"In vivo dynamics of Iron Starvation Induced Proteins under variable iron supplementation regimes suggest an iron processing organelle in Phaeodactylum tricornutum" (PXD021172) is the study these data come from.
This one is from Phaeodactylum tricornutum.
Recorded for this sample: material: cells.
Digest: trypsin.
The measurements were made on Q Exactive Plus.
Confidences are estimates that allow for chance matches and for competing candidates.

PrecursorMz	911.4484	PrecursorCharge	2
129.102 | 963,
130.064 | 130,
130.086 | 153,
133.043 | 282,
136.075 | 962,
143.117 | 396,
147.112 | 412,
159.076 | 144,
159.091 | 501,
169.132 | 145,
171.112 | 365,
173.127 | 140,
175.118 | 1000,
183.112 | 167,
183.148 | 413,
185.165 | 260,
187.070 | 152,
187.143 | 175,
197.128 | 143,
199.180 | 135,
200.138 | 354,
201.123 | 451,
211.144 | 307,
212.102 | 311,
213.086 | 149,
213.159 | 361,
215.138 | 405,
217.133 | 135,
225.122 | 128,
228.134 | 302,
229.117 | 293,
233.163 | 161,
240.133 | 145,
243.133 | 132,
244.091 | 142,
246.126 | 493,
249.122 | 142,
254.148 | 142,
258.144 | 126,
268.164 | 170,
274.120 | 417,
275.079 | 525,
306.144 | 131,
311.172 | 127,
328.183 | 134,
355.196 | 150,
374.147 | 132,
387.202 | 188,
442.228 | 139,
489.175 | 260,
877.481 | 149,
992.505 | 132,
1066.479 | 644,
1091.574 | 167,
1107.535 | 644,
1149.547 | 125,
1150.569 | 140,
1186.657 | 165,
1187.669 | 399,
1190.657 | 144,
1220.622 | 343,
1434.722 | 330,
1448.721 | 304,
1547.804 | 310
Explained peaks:
175.118	y(1) +R
877.481	y(8)
992.505	y(9) +D
1107.535	y(10) +D
1220.622	y(11) +I
1448.721	y(13) +DL
1547.804	y(14) +V
275.079	b(2) +C[Carbamidomethyl]N
374.147	b(3) +V
489.175	b(4) +D
133.043	a(1)
240.133	int(SVA-18)
258.144	int(SVA)
328.183	int(VDL)
442.228	int(NVDL)
Candidates:
#1 C[Carbamidomethyl]NVDLIDDSVAQLFGR, probability 99%
Modified residues: carbamidomethylation on C1
Elemental formula: C77H124N22O27S
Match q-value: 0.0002
Taxon: Phaeodactylum tricornutum